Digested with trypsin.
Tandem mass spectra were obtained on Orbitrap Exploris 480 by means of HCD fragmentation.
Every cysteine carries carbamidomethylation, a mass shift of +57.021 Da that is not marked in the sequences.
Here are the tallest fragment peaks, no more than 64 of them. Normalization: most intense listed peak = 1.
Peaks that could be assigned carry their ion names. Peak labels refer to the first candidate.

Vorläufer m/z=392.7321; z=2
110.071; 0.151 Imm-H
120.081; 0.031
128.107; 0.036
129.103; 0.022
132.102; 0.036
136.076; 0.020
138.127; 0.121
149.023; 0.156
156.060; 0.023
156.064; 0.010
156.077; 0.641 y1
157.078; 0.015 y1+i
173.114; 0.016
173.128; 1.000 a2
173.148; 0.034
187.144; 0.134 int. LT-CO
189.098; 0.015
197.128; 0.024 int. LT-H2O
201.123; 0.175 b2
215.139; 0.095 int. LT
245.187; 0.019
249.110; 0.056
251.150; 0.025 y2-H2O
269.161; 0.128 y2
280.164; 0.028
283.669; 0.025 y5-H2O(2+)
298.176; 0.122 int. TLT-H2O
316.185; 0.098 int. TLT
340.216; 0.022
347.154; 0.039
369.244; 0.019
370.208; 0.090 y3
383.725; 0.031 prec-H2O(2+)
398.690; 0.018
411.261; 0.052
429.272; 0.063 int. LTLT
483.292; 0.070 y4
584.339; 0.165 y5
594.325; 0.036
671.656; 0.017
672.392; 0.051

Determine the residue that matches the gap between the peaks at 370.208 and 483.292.
gap=113.084; residue=leucine or isoleucine (L/I); residue mass=113.084

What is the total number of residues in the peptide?
7 residues.

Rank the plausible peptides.
SLTLTIH
Est. probability: 0.98
Other contenders: none in contention

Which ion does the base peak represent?
m/z 173.128 corresponds to a2, i.e. the first 2 residues (SL), charge 1+, minus CO.

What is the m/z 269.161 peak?
The ion y2 gives the peak at m/z 269.161; it corresponds to the last 2 residues (IH), charge 1+.

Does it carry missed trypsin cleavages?
No missed cleavages.